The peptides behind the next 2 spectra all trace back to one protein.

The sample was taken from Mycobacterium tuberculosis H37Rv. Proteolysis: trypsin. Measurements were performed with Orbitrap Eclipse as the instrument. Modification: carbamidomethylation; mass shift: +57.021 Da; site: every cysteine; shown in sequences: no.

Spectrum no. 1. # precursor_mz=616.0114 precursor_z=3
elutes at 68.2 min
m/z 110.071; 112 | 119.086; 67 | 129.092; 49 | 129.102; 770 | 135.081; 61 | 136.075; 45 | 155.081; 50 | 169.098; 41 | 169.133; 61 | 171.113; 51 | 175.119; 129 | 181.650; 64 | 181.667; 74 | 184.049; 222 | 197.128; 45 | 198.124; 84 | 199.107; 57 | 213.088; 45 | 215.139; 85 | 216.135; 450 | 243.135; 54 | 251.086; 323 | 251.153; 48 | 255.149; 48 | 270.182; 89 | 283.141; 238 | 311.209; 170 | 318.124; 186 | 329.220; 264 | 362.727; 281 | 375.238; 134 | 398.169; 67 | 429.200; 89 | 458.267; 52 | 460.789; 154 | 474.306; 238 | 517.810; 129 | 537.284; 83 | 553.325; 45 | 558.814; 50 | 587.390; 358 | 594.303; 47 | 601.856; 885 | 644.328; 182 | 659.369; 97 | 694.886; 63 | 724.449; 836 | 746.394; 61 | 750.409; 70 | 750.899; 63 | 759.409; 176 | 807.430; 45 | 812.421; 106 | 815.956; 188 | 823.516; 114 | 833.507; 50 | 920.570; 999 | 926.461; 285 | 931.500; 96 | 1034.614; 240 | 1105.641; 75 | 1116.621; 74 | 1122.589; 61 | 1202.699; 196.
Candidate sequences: {"SKIEADPANPVHLVTVR": "confident"}
Assignments:
m/z 175.119: y1
m/z 375.238: y3
m/z 474.306: y4
m/z 587.390: y5
m/z 724.449: y6
m/z 362.727: y6(2+)
m/z 823.516: y7
m/z 920.570: y8
m/z 460.789: y8(2+)
m/z 1034.614: y9
m/z 517.810: y9(2+)
m/z 1105.641: y10
m/z 553.325: y10(2+)
m/z 1202.699: y11
m/z 601.856: y11(2+)
m/z 659.369: y12(2+)
m/z 694.886: y13(2+)
m/z 759.409: y14(2+)
m/z 815.956: y15(2+)
m/z 216.135: b2
m/z 329.220: b3
m/z 458.267: b4
m/z 644.328: b6
m/z 812.421: b8
m/z 926.461: b9
m/z 1122.589: b11
m/z 750.409: y14-18(2+)
m/z 750.899: y14-17(2+)
m/z 807.430: y15-17(2+)
m/z 198.124: b2-18
m/z 199.107: b2-17
m/z 311.209: b3-18
m/z 169.098: internal-PA
m/z 169.133: internal-PV-28
m/z 197.128: internal-PV
m/z 213.088: internal-DP
m/z 215.139: internal-IE-28
m/z 243.135: internal-IE
m/z 251.153: internal-HL
m/z 283.141: internal-PAN
m/z 398.169: internal-DPAN
m/z 429.200: internal-IEAD
m/z 110.071: imm. H

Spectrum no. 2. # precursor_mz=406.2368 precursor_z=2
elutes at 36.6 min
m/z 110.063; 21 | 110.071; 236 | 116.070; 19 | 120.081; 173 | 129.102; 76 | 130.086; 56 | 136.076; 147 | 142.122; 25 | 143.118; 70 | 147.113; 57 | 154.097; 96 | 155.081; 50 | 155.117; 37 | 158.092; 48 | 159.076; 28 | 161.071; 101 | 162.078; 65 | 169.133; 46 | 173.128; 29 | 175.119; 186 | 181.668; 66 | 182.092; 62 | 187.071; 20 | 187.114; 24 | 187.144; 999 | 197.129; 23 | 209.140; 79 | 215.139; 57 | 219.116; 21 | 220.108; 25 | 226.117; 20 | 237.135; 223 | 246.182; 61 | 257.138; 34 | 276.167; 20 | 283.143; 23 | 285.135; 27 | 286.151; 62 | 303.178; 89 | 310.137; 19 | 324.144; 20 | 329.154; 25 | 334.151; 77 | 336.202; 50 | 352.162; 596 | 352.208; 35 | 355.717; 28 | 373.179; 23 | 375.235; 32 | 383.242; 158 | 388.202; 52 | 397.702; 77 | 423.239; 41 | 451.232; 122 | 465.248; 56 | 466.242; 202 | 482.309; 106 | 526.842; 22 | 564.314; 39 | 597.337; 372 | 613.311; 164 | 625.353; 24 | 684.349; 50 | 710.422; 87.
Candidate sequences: {"TLDVHVK": "confident"}
Assignments:
m/z 147.113: y1
m/z 246.182: y2
m/z 383.242: y3
m/z 482.309: y4
m/z 597.337: y5
m/z 710.422: y6
m/z 355.717: y6(2+)
m/z 215.139: b2
m/z 129.102: y1-18
m/z 130.086: y1-17
m/z 197.129: b2-18
m/z 187.144: a2
m/z 336.202: internal-VHV
m/z 352.162: internal-DVH
m/z 451.232: internal-DVHV
m/z 465.248: internal-LDVH
m/z 110.071: imm. H

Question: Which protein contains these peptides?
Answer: Sensory transduction protein RegX3 (regX3, P9WGL9).

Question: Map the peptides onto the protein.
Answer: TLDVHVK (193-199), SKIEADPANPVHLVTVR (203-219).

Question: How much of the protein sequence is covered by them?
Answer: Out of 227 residues, 24; that is 11%.